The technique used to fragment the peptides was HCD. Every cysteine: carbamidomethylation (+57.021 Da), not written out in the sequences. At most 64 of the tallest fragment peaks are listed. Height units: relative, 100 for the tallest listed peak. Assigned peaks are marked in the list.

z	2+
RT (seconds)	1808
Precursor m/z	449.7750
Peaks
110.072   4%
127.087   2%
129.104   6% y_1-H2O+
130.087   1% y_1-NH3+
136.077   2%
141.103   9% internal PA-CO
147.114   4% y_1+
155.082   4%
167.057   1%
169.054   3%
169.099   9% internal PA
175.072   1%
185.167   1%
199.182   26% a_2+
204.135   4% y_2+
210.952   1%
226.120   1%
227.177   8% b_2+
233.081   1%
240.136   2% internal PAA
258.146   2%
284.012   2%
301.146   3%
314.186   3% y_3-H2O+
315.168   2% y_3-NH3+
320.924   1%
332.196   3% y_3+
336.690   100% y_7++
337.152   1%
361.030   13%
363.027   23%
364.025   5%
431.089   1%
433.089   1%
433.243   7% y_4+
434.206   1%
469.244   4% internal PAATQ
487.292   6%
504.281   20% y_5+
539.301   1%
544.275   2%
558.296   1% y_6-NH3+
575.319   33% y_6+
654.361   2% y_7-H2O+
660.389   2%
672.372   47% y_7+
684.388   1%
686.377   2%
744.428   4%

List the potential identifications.
LLPAATQGK - firm

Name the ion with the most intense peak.
The peak at m/z 336.690 is the ion y_7++, which here means the last 7 residues (PAATQGK), charge 2+.

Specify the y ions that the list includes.
y1, y2, y3, y4, y5, y6 and y7.